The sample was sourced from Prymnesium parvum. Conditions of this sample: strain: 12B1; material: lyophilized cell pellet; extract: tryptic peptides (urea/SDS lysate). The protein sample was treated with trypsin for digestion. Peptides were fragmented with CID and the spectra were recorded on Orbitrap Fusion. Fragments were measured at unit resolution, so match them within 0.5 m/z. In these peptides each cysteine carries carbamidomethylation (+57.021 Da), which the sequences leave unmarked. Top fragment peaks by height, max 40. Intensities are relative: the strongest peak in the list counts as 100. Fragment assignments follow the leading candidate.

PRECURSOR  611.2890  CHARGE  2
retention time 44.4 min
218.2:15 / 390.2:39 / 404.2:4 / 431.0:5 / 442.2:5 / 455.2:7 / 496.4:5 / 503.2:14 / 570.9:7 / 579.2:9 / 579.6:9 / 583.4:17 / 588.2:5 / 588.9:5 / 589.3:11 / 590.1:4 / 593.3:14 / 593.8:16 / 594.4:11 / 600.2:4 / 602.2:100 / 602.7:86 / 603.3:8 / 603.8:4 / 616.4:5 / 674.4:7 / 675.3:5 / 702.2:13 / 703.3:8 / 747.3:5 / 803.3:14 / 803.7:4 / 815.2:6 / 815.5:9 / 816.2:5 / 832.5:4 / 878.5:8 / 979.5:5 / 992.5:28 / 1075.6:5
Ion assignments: y2 (218.2); y4 (390.2); b4-NH3 (442.2); y5 (503.2); b5-H2O (588.2); b5-NH3 (589.3); b5-NH3 M+1 (590.1); p-H2O²⁺ (602.2); y6 (616.4); b6-NH3 (702.2); b6-NH3 M+1 (703.3); b7-NH3 (815.5); b7 (832.5); y8 (878.5); y9 (979.5)
ID: QNTDM[Oxidation]LLGDAK (prob. 99%)
Precursor mass error: -5.9 ppm | Bonds covered: 6 of 10 | Organism: Prymnesium parvum | Order not fixed by the main ion series: Q1-N2, D4-M5, G8-D9, A10-K11